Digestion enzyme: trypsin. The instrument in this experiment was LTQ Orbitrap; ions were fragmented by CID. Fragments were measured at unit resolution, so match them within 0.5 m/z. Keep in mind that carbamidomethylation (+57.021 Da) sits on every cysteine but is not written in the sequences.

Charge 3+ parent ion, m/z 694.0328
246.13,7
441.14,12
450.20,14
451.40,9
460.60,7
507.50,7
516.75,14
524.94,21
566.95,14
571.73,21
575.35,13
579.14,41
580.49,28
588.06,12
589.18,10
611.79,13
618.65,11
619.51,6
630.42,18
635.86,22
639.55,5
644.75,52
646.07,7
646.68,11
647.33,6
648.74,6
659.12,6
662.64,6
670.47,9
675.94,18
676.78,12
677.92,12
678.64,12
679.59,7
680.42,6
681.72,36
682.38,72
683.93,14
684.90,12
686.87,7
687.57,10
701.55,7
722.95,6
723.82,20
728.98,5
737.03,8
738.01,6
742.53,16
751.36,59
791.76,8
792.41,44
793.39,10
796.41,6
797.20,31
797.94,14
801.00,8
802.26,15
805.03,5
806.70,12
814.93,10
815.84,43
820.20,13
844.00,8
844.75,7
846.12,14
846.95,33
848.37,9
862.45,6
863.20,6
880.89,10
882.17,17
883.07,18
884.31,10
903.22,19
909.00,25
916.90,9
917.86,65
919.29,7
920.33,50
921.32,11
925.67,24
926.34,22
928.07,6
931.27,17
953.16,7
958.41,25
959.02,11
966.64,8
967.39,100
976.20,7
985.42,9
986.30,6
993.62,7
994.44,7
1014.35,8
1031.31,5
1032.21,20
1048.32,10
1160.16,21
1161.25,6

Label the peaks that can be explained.
246.13 is y2 +VK | 450.20 is y4 +GF | 579.14 is y5 +E | 792.41 is y7 +NV | 920.33 is y8 +Q | 460.60 is y8(2+) | 1048.32 is y9 +Q | 524.94 is y9(2+) | 575.35 is y10(2+) +T | 820.20 is y14(2+) | 441.14 is b5 | 588.06 is b6 +F | 802.26 is b8 +VD | 931.27 is b9 +E | 1032.21 is b10 +T | 516.75 is b10(2+) | 644.75 is b12(2+) +QQ | 751.36 is b14(2+) +NV | 815.84 is b15(2+) +E | 917.86 is b17(2+) +GF | 967.39 is b18(2+) +V | 846.95 is y15-H2O(2+) | 635.86 is b12-H2O(2+) | 909.00 is b17-H2O(2+) | 793.39 is y7 M+1 | 921.32 is y8 M+1

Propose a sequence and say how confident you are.
KALGAFVDETQQNVEGFVK (0.99)

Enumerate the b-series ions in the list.
b5, b6, b8, b9, b10, b12, b14, b15, b17 and b18.

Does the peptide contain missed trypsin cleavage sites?
1 missed: after K1.

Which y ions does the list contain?
y2, y4, y5, y7, y8, y9, y10 and y14.

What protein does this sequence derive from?
Argininosuccinate synthase (argG, A0A2T5IMJ8), residues 329 to 347.